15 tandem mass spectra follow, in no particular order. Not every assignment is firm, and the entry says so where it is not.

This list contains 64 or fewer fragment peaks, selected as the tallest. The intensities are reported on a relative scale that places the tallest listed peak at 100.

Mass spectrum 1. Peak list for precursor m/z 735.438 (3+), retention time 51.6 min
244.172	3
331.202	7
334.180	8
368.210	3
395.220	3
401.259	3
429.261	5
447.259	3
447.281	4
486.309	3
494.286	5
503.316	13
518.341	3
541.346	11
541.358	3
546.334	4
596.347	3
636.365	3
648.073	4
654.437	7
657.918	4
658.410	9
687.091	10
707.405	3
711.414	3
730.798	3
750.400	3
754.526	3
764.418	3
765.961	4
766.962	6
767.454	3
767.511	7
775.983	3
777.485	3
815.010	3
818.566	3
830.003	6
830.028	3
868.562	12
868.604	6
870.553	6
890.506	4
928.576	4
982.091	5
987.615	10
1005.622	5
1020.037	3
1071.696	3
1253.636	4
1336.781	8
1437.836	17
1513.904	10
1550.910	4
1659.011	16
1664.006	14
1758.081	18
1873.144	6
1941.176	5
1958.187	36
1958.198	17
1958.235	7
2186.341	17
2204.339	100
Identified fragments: 244.172 (y2 +PK), 331.202 (y3 +S), 541.346 (y5 +PL), 654.437 (y6 +L), 767.511 (y7 +L), 868.562 (y8 +T), 1005.622 (y9 +H), 503.316 (y9²⁺), 657.918 (y12²⁺ +PVI), 765.961 (y14²⁺ +SE), 1659.011 (y15 +K), 830.003 (y15²⁺), 1758.081 (y16 +V), 1958.187 (y18 +SL), 334.180 (b3 +FVS), 447.259 (b4 +L), 546.334 (b5 +V), 890.506 (b8 +KSE), 494.286 (b9²⁺ +P), 1336.781 (b12 +VIH), 1437.836 (b13 +T), 1550.910 (b14 +L), 1664.006 (b15 +L), 987.615 (y9-H2O), 1513.904 (y14-NH3), 1941.176 (y18-NH3), 429.261 (b4-H2O), 766.962 (b14-H2O²⁺), 767.454 (b14-NH3²⁺), 928.576 (b17-H2O²⁺), 518.341 (a5), 2204.339 (p), 447.281 (PVIH internal)
Match: FVSLVKSEPVIHTLLPLSPK - very high
Formula: C105H174N24O27
Observed mass: 2203.292 Da

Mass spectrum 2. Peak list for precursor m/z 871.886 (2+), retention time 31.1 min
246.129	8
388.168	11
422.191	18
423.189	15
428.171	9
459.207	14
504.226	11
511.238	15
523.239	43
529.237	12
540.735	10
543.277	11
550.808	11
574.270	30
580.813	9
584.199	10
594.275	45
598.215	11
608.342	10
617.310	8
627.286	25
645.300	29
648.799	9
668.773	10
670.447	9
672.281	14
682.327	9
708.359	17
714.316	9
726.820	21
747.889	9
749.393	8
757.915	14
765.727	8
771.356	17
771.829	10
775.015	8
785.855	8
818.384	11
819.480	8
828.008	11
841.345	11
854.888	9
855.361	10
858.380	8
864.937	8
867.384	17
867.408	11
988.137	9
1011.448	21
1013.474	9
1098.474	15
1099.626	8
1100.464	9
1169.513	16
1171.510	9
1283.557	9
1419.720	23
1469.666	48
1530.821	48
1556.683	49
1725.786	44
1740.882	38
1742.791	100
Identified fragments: 422.191 (y3 +C[Carbamidomethyl]SR), 523.239 (y4 +T), 594.275 (y5 +A), 867.384 (y7 +C[Carbamidomethyl]L), 1011.448 (y9 +GS), 1098.474 (y10 +S), 1169.513 (y11 +A), 1283.557 (y12 +N), 1469.666 (y13 +W), 1556.683 (y14 +S), 574.270 (b5), 645.300 (b6 +A), 540.735 (y10-H2O²⁺), 726.820 (y13-NH3²⁺), 627.286 (b6-H2O), 714.316 (b7-H2O), 771.356 (b8-H2O), 858.380 (b9-H2O), 617.310 (a6), 388.168 (SWN internal)
Match: SVSWNASGSC[Carbamidomethyl]LATC[Carbamidomethyl]SR - very high
Formula: C69H111N23O26S2
Observed mass: 1741.757 Da

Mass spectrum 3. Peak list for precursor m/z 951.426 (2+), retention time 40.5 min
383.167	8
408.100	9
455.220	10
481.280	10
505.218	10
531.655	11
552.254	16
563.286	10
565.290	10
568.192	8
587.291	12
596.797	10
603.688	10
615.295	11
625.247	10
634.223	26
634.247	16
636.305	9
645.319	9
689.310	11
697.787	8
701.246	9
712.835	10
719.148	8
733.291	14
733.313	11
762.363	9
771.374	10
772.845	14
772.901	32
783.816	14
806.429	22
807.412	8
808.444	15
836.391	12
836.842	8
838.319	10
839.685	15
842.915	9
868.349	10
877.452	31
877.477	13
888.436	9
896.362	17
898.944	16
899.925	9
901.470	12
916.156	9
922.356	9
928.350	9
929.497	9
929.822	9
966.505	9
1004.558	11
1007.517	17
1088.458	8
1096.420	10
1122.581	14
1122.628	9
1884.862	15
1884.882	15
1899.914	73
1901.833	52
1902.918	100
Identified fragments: 806.429 (y7), 877.452 (y8 +A), 634.223 (b6), 733.291 (b7 +V), 896.362 (b8 +Y), 1096.420 (b10 +EA)
Match: AC[Carbamidomethyl]TADDVYEAGFEQVAR - high
Formula: C80H120N22O30S
Observed mass: 1900.837 Da

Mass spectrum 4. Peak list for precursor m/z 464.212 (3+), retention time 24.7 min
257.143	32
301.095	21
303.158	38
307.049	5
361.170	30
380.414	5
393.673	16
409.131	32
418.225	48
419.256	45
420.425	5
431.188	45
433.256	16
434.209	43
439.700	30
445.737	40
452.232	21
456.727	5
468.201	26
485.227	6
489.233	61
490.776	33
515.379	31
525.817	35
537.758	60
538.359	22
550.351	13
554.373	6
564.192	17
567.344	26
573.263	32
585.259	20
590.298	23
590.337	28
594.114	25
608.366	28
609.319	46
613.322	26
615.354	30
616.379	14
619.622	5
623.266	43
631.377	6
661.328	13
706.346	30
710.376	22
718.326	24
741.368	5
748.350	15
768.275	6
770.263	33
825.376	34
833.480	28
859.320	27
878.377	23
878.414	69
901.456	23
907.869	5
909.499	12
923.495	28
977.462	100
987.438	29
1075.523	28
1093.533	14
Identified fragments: 590.298 (y4), 439.700 (y6²⁺ +C[Carbamidomethyl]Q), 977.462 (y7 +V), 489.233 (y7²⁺), 537.758 (y8²⁺ +P), 573.263 (y4-NH3), 431.188 (y6-NH3²⁺)
Match: MGQPVC[Carbamidomethyl]QHFMR - high
Formula: C58H91N19O15S3
Observed mass: 1389.614 Da

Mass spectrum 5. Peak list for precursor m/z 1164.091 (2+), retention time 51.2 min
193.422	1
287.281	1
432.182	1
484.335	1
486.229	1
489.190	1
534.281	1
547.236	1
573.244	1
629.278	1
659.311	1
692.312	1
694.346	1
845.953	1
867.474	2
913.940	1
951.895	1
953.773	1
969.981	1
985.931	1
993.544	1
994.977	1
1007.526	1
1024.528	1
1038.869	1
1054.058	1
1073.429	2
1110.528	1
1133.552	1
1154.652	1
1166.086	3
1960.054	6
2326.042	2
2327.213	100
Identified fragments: 867.474 (y16²⁺), 1960.054 (y18 +PE), 1054.058 (y19²⁺ +F)
Match: GYFPEPVTVKWNYGALSSGVR - low
Observed mass: 2326.167 Da

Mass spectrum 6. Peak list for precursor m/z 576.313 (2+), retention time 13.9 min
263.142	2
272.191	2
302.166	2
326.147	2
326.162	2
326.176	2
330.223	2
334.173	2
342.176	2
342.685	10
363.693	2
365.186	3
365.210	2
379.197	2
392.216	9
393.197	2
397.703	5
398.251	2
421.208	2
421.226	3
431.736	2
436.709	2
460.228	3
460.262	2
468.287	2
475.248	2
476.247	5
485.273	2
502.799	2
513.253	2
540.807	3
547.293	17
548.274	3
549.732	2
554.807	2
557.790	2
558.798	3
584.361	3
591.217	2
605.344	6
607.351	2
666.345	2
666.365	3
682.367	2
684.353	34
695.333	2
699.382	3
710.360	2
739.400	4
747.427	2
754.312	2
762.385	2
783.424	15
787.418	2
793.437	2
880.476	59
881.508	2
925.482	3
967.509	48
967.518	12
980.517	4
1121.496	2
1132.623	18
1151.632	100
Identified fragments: 460.262 (y4), 547.293 (y5 +S), 684.353 (y6 +H), 342.685 (y6²⁺), 783.424 (y7 +V), 392.216 (y7²⁺), 880.476 (y8 +P), 967.509 (y9 +S), 540.807 (y10²⁺ +L), 468.287 (b5), 605.344 (b6 +H), 793.437 (b8 +ST), 666.345 (y6-H2O), 431.736 (y8-H2O²⁺), 475.248 (y9-H2O²⁺), 1151.632 (p), 421.226 (SPVH internal)
Match: ALSPVHSTPSR - very high
Formula: C49H82N16O16
Observed mass: 1150.611 Da

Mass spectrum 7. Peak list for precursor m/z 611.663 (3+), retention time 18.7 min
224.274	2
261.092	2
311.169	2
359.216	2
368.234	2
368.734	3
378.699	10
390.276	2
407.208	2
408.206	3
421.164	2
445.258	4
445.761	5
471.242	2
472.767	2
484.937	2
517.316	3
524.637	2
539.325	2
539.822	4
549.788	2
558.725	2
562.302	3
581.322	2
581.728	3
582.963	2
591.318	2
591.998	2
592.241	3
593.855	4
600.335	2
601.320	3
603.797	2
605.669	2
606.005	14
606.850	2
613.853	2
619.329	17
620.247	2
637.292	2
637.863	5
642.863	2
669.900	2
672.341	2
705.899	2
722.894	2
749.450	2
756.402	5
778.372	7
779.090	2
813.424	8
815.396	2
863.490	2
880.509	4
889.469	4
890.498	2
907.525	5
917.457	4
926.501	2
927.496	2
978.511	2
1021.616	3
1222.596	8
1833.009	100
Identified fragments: 562.302 (y5), 407.208 (y8²⁺ +GHG), 549.788 (y11²⁺ +ATL), 907.525 (b8), 359.216 (b6-H2O²⁺), 890.498 (b8-NH3), 445.258 (b8-H2O²⁺), 605.669 (p-H2O³⁺)
Match: RLHLSQATLGHGTATNR - high
Formula: C76H129N29O24
Observed mass: 1831.967 Da

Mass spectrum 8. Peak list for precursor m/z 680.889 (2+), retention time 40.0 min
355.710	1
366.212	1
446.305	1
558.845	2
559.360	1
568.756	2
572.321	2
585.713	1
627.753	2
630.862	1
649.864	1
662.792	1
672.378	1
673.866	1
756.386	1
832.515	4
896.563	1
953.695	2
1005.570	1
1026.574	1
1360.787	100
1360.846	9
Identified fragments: 832.515 (y8), 756.386 (b8), 572.321 (y11-NH3²⁺), 672.378 (p-NH3²⁺)
Match: ISRGDGGLFVLAR - low
Observed mass: 1359.763 Da

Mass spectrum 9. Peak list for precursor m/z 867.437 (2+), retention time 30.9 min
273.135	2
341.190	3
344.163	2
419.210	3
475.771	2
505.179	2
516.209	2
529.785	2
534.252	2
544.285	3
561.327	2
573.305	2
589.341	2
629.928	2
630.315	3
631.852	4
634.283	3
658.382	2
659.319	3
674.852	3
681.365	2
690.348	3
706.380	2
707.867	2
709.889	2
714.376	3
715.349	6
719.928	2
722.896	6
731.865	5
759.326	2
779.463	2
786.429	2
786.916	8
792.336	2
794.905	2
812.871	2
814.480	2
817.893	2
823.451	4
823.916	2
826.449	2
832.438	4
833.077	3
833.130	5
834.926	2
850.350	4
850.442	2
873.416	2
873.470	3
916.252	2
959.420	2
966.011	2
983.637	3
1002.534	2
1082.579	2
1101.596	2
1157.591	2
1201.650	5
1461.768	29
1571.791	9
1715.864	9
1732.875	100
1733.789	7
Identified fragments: 341.190 (y3 +HGK), 658.382 (y6 +VFA), 873.470 (y8 +TN), 1201.650 (y11 +TVQ), 1461.768 (y13 +PY), 823.916 (y15²⁺ +GQ), 634.283 (b6), 1082.579 (y10-H2O), 1571.791 (y14-H2O), 516.209 (b5-NH3), 715.349 (b7-H2O), 690.348 (PYTVQT internal)
Match: SGQPYTVQTNVFAHGK - high
Formula: C77H116N22O24
Observed mass: 1732.859 Da

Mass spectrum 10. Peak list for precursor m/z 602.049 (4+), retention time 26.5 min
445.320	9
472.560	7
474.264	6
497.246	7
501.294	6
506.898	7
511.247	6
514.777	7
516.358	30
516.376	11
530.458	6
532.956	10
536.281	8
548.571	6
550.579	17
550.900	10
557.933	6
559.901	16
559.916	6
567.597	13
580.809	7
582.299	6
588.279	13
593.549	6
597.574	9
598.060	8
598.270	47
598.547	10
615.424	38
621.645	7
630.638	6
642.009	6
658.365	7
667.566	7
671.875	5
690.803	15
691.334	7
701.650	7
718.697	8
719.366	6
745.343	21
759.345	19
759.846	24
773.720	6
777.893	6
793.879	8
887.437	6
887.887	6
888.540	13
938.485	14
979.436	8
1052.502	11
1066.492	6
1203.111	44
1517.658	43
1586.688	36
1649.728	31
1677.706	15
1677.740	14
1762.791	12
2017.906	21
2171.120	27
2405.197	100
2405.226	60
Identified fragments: 445.320 (y4), 516.358 (y5 +A), 615.424 (y6 +V), 888.540 (y8 +C[Carbamidomethyl]L), 671.875 (y12²⁺), 2171.120 (y19), 690.803 (b12²⁺), 1517.658 (b13 +H), 759.345 (b13²⁺), 1677.706 (b14 +C[Carbamidomethyl]), 559.901 (b14³⁺), 2017.906 (b18), 1203.111 (p²⁺), 2405.197 (p), 759.846 (b13²⁺ iso1)
Match: SFDDGNRDRPYGHC[Carbamidomethyl]LVAGLKK - high
Formula: C103H161N33O32S
Observed mass: 2404.167 Da

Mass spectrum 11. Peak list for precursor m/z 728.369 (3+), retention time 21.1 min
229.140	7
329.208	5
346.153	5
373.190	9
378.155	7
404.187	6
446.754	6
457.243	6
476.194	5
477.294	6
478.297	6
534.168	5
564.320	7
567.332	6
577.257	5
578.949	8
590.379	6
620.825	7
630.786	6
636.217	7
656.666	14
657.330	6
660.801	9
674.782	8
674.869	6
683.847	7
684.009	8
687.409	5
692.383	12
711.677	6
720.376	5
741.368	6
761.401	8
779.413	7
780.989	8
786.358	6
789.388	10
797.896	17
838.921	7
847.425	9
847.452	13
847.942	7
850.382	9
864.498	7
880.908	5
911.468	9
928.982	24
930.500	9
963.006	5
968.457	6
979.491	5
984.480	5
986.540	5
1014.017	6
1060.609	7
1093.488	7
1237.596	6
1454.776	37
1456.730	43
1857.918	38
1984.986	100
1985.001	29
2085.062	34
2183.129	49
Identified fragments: 477.294 (y4), 564.320 (y5 +S), 692.383 (y6 +Q), 779.413 (y7 +S), 446.754 (y8²⁺ +L), 797.896 (y14²⁺), 847.425 (y15²⁺ +V), 928.982 (y16²⁺ +Y), 1984.986 (y17 +Q), 761.401 (y7-H2O), 789.388 (y14-NH3²⁺), 838.921 (y15-NH3²⁺), 984.480 (y17-NH3²⁺), 2183.129 (p)
Match: VVQYVNDKTEDLSQSSSKR - high
Formula: C91H151N27O35
Observed mass: 2182.085 Da

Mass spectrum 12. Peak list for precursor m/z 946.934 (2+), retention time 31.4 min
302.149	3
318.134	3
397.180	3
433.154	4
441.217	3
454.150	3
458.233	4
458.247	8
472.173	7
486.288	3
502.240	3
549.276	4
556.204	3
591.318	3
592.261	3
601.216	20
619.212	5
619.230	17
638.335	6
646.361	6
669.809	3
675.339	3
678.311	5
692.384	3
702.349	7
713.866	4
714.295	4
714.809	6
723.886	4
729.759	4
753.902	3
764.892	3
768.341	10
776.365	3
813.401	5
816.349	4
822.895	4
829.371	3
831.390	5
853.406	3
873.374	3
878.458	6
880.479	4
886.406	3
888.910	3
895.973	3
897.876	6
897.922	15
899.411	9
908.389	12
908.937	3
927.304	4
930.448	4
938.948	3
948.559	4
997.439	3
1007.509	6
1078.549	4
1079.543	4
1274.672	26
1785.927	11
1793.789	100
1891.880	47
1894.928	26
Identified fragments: 591.318 (y5), 878.458 (y8 +SVT), 1007.509 (y9 +E), 1078.549 (y10 +A), 1274.672 (y12 +PV), 702.349 (y13²⁺ +E), 318.134 (b3 +STE), 433.154 (b4 +D), 619.212 (b6 +GE), 886.406 (b9 +PVA), 675.339 (y6-NH3), 472.173 (b5-H2O), 601.216 (b6-H2O), 997.439 (b10-H2O), 1079.543 (y10 iso1)
Match: STEDGEPVAESVTESDLK - high
Formula: C77H125N19O36
Observed mass: 1891.853 Da

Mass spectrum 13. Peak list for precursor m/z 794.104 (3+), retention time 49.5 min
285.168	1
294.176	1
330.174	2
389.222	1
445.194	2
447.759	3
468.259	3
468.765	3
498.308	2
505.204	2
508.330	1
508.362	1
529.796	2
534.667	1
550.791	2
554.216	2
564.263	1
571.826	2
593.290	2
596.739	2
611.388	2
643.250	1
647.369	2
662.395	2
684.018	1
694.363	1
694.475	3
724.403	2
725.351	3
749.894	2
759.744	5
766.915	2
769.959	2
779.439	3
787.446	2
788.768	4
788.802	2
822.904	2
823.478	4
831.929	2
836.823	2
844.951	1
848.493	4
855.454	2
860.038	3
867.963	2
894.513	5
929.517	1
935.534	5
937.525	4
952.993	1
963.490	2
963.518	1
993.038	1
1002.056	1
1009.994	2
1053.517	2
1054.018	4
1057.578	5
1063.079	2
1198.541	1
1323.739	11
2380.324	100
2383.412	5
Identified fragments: 848.493 (y8), 935.534 (y9 +S), 1323.739 (y12 +PYK), 498.308 (b4), 611.388 (b5 +L), 823.478 (b7 +PD), 894.513 (b8 +A), 447.759 (b8²⁺), 1057.578 (b9 +Y), 766.915 (b13²⁺), 2380.324 (p)
Match: IRVELPDAYPYKSPSVGFITK - high
Formula: C112H174N26O31
Observed mass: 2379.290 Da

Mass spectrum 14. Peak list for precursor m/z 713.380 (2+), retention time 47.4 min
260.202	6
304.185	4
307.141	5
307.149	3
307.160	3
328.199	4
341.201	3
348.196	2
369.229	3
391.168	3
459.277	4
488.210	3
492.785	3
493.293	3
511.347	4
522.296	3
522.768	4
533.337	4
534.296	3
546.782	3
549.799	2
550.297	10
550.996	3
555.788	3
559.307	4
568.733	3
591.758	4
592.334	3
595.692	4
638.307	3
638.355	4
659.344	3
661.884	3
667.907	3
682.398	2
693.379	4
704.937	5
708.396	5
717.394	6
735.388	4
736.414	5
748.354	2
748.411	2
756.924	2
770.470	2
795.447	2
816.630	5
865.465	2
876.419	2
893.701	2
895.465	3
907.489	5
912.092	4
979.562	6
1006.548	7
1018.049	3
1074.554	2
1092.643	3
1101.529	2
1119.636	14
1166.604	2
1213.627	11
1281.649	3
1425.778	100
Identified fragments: 307.149 (y2 +C[Carbamidomethyl]K), 549.799 (y8²⁺), 1213.627 (y9 +D), 1006.548 (b8), 1119.636 (b9 +I), 1425.778 (p)
Match: LVDDRFFLIC[Carbamidomethyl]K - high
Formula: C66H104N16O17S
Observed mass: 1424.745 Da

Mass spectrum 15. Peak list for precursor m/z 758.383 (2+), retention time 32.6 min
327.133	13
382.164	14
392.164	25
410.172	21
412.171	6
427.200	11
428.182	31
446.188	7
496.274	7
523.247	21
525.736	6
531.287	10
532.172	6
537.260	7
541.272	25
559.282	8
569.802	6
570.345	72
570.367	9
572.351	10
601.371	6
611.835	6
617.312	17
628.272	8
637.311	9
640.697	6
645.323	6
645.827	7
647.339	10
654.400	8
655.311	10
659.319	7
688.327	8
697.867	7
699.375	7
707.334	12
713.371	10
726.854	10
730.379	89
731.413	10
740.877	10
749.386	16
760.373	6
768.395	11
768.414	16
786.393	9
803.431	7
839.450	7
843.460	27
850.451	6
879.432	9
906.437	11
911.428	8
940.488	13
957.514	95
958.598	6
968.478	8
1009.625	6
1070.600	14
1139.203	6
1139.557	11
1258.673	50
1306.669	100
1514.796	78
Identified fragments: 570.345 (y5), 730.379 (y6 +C[Carbamidomethyl]), 843.460 (y7 +L), 957.514 (y8 +N), 1070.600 (y9 +I), 1258.673 (y11 +ST), 446.188 (b4), 559.282 (b5 +I), 786.393 (b7 +NL), 940.488 (y8-NH3), 327.133 (b3-H2O), 428.182 (b4-H2O), 541.272 (b5-H2O), 655.311 (b6-H2O), 768.395 (b7-H2O), 531.287 (a5), 749.386 (p-H2O²⁺)
Match: EQSTINLC[Carbamidomethyl]PQVAR - very high
Formula: C62H106N20O22S
Observed mass: 1514.751 Da

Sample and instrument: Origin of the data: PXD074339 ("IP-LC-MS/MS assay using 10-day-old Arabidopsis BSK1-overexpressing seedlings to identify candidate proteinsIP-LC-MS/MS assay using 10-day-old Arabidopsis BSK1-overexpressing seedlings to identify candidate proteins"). The sample was taken from Arabidopsis thaliana. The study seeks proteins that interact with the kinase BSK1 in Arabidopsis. Conditions of this sample: material: seedlings; time: 10 days; extract: anti-GFP immunoprecipitation. Digestion was done with trypsin. Fragmentation by CID; spectra measured on timsTOF Pro.